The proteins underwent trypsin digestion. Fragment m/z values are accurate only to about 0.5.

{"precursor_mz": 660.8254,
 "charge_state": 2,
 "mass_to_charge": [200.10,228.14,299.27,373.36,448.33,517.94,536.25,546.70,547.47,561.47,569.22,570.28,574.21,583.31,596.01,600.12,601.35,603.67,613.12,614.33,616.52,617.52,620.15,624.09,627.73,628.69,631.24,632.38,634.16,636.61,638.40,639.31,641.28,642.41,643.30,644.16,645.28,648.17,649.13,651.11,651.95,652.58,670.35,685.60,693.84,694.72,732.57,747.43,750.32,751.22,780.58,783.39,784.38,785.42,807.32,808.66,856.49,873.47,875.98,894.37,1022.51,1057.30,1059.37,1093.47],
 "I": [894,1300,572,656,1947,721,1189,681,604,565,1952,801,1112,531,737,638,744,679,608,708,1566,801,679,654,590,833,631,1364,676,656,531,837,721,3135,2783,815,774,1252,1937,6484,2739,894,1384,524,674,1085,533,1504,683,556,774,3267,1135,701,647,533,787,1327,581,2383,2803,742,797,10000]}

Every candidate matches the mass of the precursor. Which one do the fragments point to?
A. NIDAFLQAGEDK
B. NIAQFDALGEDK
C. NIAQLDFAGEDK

Candidate B, NIAQFDALGEDK.

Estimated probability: 99%
Peak annotations: 448.33 y4 | 561.47 y5 | 632.38 y6 | 747.43 y7 | 894.37 y8 | 1022.51 y9 | 1093.47 y10 | 228.14 b2 | 299.27 b3 | 574.21 b5 | 873.47 b8 | 1059.37 b10 | 614.33 y6-H2O | 856.49 b8-NH3 | 200.10 a2